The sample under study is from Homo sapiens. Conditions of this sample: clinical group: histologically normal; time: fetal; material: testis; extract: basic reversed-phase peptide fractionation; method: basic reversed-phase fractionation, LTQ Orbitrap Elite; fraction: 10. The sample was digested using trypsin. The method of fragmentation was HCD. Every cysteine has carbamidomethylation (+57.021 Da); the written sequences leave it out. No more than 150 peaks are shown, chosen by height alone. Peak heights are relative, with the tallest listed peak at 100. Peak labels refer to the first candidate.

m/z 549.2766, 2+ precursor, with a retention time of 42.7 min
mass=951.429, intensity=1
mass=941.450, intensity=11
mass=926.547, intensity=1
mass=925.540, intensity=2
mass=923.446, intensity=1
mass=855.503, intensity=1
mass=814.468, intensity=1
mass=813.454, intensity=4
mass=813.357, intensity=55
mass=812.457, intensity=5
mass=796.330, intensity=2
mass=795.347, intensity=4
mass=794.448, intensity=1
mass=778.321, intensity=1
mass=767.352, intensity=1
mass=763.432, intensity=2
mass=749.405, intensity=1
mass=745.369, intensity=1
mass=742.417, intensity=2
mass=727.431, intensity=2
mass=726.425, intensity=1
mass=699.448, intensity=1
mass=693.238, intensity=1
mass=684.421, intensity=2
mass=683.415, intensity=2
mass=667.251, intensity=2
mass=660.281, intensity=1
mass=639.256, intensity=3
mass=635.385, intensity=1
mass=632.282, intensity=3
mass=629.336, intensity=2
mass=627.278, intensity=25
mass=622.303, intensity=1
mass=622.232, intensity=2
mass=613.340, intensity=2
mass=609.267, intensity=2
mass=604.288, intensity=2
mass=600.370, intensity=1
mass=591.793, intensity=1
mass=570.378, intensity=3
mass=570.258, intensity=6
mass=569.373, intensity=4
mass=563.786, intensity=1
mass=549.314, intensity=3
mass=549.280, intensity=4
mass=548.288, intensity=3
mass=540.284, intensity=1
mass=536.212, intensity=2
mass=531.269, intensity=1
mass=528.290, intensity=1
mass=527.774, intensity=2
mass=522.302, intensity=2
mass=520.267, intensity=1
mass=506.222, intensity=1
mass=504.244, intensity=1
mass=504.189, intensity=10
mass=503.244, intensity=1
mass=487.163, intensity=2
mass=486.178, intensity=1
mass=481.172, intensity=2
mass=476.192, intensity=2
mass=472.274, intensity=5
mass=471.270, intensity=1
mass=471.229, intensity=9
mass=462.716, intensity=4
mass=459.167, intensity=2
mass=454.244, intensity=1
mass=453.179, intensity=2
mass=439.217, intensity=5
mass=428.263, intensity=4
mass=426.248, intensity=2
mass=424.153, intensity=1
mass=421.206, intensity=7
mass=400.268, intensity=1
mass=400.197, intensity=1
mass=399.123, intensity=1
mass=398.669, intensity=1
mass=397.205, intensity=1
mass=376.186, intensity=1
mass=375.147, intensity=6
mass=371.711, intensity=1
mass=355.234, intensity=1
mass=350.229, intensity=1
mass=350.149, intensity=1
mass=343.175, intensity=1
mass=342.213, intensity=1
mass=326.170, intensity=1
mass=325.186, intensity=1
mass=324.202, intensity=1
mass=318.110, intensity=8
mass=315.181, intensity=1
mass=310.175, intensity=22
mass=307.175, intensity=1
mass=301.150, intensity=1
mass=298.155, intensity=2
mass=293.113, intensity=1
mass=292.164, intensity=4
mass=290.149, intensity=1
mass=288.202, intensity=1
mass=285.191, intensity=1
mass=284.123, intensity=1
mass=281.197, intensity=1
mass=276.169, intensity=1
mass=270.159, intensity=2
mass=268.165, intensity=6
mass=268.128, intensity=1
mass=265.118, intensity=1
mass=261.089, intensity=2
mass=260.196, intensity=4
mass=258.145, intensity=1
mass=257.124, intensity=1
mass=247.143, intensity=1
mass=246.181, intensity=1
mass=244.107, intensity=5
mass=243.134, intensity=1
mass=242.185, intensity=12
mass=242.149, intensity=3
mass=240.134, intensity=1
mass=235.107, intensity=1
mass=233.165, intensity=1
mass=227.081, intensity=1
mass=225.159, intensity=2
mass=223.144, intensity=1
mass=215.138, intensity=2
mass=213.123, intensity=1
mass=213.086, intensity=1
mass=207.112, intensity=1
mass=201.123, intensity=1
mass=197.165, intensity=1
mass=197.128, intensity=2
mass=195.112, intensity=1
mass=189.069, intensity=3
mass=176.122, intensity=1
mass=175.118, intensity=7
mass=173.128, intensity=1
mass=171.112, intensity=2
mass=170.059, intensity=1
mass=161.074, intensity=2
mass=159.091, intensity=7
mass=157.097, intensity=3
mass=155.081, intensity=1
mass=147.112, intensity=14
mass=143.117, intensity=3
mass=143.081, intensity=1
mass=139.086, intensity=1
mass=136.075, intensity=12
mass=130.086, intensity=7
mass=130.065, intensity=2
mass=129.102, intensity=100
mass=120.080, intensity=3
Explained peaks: y1 +K (147.112); y2 +Y (310.175); y3 +E (439.217); y4 +M (570.258); y5 +G (627.278); y6 +W (813.357); y7 +K (941.450); y7^2+ (471.229); b1 +[Carbamyl]-L (157.097); b2 +K (285.191); b3 +W (471.270); b4 +G (528.290); b7 +MEY (951.429); y1-17 (130.086); y2-18 (292.164); y3-18 (421.206); y5-18 (609.267); y6-18 (795.347); y6-17 (796.330); y6-17^2+ (398.669); y7-18 (923.446); y7-17^2+ (462.716); b2-17 (268.165); b3-17 (454.244); a1 (129.102); int. GM-28 (161.074); int. GM (189.069); int. WG (244.107); int. ME (261.089); int. EY-28 (265.118); int. EY (293.113); int. KW (315.181); int. GME (318.110); int. WGM (375.147); int. MEY (424.153); int. GMEY (481.172); int. KWGM (503.244); int. WGME (504.189); immonium Y (136.075); immonium W (159.091); int. KWGM isotope (504.244)
Candidate sequences:
#1 [Carbamyl]-LKWGMEYK - secure
Molecular formula: C51H76N12O13S; Mass error: +1.0 ppm; Explained intensity: 66%; Bonds covered: 7 of 7; Species: Homo sapiens; Neutral mass: 1096.539 Da